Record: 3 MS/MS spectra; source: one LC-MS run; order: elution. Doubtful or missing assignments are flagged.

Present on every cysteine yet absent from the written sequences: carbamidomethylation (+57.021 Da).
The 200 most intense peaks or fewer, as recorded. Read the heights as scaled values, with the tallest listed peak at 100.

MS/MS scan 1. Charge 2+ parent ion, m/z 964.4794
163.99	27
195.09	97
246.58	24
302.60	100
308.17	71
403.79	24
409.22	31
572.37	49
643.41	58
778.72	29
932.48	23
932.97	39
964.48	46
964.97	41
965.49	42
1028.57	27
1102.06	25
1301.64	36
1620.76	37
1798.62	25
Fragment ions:
ion	m/z
b2	195.09
b3	308.17
b4	409.22
y5	572.37
y6	643.41
precursor-CH4SO++	932.48
precursor++	964.48
y10	1028.57
Likeliest peptide: GHLTAM(ox)TGDGVNDAPSLKK
Assignment confidence: strong, 90%
Formula: C80H134N24O29S
Mass error: -1.4 ppm
Order not shown by the fragments: G1-H2, A5-D9, G10-D13, P15-K19

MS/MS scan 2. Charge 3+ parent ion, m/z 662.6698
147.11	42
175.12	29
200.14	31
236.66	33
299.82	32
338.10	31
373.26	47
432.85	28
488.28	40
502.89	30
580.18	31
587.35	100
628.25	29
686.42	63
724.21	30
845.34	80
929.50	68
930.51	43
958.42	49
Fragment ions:
ion	m/z
y1	175.12
y3	373.26
y4	488.28
y5	587.35
y6	686.42
b8	845.34
y8	929.50
b9	958.42
Likeliest peptide: GHYTEGAELVDQVVDVVR
Assignment confidence: strong, 90%
Formula: C86H136N24O30
Mass error: +1.1 ppm
Order not shown by the fragments: G1-E8, D11-Q12

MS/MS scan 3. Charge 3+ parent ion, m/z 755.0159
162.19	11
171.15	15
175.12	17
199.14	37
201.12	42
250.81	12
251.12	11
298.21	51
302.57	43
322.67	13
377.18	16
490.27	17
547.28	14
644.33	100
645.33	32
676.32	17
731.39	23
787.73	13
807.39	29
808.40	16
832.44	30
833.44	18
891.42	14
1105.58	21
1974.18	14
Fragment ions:
ion	m/z
y1	175.12
a2	201.12
y6++	322.67
y3	377.18
y4	490.27
y5	547.28
y6	644.33
b6	676.32
y7	807.39
y7 M+1	808.40
Likeliest peptide: DLYGNIVMSGGTTM(ox)YPGISDR
Assignment confidence: weak, 60%
Also possible: DLYGNIVM(ox)SGGTTMYPGISDR (very weak, 30%)
The site of the modification is ambiguous.

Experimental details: The material is from Aspergillus brasiliensis CBS 101740. The sample: strain: CBS 101740; material: conidia; treatment: untreated control; dose: 0 J/cm2. The proteins underwent trypsin digestion. Mass spectrometer: Q Exactive HF.